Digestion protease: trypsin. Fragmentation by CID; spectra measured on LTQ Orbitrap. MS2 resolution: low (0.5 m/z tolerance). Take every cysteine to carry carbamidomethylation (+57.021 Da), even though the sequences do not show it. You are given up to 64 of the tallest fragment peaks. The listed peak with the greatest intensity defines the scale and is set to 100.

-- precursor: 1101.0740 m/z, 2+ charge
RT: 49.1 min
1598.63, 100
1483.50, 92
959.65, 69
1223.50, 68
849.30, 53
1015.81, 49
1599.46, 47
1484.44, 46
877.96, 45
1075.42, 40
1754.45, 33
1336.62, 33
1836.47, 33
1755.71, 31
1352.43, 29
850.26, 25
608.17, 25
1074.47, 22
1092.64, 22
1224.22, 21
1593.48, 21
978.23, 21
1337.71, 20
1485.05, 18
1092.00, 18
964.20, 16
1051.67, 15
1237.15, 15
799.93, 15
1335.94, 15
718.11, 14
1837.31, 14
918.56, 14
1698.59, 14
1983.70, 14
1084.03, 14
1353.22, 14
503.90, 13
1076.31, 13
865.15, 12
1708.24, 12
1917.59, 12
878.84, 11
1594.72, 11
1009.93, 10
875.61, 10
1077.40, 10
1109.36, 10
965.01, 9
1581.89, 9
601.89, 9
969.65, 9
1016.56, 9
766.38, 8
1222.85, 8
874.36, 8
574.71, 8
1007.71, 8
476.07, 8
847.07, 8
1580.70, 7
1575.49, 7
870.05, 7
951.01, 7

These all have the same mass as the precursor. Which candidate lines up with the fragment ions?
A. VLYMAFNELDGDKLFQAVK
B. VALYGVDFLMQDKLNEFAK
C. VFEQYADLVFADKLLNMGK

B fits best. b and y ions with a match: 3 for A, 27 for B and 5 for C.

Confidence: 0.99
Matched peaks:
  503.90 b5
  608.17 y5
  718.11 b7
  799.93 y13^2
  847.07 b8-H2O
  849.30 y7
  850.26 y7 isotope
  865.15 b8
  877.96 y15^2
  959.65 y16^2
  964.20 y8
  965.01 y8 isotope
  978.23 b9
  1015.81 y17^2
  1051.67 y18^2
  1092.00 precursor-H2O^2
  1109.36 b10
  1223.50 y10
  1336.62 y11
  1337.71 y11 isotope
  1352.43 b12
  1483.50 y12
  1484.44 y12 isotope
  1575.49 b14-H2O
  1580.70 y13-H2O
  1593.48 b14
  1598.63 y13
  1599.46 y13 isotope
  1754.45 y15
  1836.47 b16
  1837.31 b16 isotope
  1917.59 y16
  1983.70 b17